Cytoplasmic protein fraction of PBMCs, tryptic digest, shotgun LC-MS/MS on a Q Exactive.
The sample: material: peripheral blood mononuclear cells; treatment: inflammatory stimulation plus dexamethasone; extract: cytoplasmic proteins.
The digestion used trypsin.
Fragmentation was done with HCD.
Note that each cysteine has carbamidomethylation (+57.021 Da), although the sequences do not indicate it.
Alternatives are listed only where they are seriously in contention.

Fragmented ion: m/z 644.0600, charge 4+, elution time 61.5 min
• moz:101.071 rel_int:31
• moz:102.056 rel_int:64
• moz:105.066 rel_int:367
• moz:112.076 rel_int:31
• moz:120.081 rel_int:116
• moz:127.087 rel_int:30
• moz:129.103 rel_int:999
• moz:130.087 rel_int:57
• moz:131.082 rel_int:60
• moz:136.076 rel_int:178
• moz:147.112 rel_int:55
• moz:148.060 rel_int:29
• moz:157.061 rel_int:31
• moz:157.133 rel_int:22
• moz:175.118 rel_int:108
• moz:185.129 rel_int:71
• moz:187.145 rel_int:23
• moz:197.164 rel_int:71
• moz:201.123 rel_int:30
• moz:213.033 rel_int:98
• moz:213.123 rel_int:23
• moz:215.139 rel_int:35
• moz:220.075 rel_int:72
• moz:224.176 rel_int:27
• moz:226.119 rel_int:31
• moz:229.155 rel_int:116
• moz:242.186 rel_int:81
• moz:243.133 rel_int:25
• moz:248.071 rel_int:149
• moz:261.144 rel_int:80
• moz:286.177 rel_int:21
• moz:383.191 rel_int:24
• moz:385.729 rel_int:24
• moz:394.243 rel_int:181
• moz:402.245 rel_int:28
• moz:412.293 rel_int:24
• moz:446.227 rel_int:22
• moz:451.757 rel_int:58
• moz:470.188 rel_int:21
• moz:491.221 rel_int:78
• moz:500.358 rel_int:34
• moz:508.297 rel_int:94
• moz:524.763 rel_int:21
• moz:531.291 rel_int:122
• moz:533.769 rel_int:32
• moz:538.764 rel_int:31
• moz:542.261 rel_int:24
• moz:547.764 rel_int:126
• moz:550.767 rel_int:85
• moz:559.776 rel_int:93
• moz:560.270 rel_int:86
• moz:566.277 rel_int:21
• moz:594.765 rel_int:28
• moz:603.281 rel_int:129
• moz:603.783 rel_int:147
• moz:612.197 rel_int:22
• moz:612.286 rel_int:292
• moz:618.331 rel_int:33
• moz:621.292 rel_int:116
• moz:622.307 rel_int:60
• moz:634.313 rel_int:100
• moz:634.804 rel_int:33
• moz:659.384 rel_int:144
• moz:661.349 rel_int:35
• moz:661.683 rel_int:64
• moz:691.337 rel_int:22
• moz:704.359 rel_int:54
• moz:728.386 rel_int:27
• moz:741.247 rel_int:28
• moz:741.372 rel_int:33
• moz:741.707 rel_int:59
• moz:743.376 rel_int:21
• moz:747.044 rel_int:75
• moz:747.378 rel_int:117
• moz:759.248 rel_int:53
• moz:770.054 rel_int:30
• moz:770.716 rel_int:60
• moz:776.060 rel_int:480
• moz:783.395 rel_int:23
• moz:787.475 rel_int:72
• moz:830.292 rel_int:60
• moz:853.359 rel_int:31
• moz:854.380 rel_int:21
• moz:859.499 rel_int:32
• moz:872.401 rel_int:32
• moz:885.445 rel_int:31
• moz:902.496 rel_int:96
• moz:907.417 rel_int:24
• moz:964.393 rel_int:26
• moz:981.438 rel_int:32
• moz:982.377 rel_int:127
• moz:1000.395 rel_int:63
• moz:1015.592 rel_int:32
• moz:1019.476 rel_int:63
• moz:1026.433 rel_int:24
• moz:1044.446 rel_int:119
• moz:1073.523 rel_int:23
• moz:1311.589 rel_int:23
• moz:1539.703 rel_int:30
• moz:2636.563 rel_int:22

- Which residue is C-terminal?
  Arginine, i.e. R.

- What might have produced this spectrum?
  #1 SCSQEERIEFYELDKKENIR: confident

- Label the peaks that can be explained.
  imm Q 101.071
imm E 102.056
imm F 120.081
imm Y 136.076
y1 175.118
a2 220.075
b2 248.071
y6-NH3^2 385.729
y6^2 394.243
y3 402.245
y7^2 451.757
y8^2 508.297
y4 531.291
y14^3 618.331
y19^4 622.307
y5 659.384
y15^3 661.349
y15^3 iso1 661.683
y16^3 704.359
y17^3 747.044
y17^3 iso1 747.378
y18^3 776.060
y12-H2O^2 783.395
y6 787.475
y7 902.496
y8 1015.592